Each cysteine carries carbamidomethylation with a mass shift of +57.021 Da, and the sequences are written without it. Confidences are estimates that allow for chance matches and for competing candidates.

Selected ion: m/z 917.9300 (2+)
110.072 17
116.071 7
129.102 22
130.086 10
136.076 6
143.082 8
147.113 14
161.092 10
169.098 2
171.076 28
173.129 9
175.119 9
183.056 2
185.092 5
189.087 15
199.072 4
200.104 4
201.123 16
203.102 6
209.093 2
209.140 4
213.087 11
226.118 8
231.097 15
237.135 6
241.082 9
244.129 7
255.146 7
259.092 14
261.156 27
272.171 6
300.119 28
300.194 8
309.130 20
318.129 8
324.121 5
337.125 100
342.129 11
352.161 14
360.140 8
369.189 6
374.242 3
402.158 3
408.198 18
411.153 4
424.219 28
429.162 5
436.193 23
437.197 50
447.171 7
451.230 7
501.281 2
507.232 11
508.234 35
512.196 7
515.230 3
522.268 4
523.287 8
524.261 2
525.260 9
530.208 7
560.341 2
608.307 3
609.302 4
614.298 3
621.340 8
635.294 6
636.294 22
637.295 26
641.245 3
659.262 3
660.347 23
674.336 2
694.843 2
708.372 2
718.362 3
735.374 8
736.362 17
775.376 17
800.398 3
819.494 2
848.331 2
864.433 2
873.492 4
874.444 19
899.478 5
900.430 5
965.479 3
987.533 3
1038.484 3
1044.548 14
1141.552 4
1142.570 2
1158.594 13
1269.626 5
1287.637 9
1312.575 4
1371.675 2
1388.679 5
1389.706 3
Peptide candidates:
#1 STEETENGIVDHVYNK (high, 99%)
Theoretical neutral mass: 1833.8381 Da
Bond coverage: 14 of 15
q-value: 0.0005
Observed mass: 1833.845 Da
Residues whose order the peaks leave open: S1-T2
Assigned peaks:
| m/z | ion |
|---|---|
| 171.08 | b2-H2O |
| 300.12 | b3-H2O |
| 424.22 | y3 |
| 261.16 | y2 |
| 660.35 | y5 |
| 129.10 | y1-H2O |
| 874.44 | y7 |
| 110.07 | H immonium |
| 775.38 | y6 |
| 189.09 | b2 |
| 1044.55 | y9 |
| 352.16 | internal VDH |
| 147.11 | y1 |
| 1158.59 | y10 |
| 342.13 | internal TEE-H2O |
| 161.09 | a2 |
| 130.09 | y1-NH3 |
| 1287.64 | y11 |
| 360.14 | internal TEE |
| 318.13 | b3 |
| 523.29 | y4 |
| 244.13 | y2-NH3 |
| 447.17 | b4 |
| 530.21 | b5-H2O |
| 451.23 | internal VDHV |
| 136.08 | Y immonium |
| 429.16 | b4-H2O |
| 1388.68 | y12 |
| 1269.63 | y11-H2O |
| 1141.55 | y10-NH3 |
| 1312.58 | b12 |
| 987.53 | y8 |
| 694.84 | y12^2 |
| 848.33 | b8 |

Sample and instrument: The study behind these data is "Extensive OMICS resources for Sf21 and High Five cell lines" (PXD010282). The study covers Spodoptera frugiperda and Trichoplusia ni. Experimental condition: strain: Sf21; material: cells; extract: tryptic peptides, high pH reversed-phase prefractionated; method: MaxQuant Andromeda peak list, HCD FTMS. enzyme=trypsin. Where isotope peaks gave a fragment's charge, it was converted to its singly charged m/z.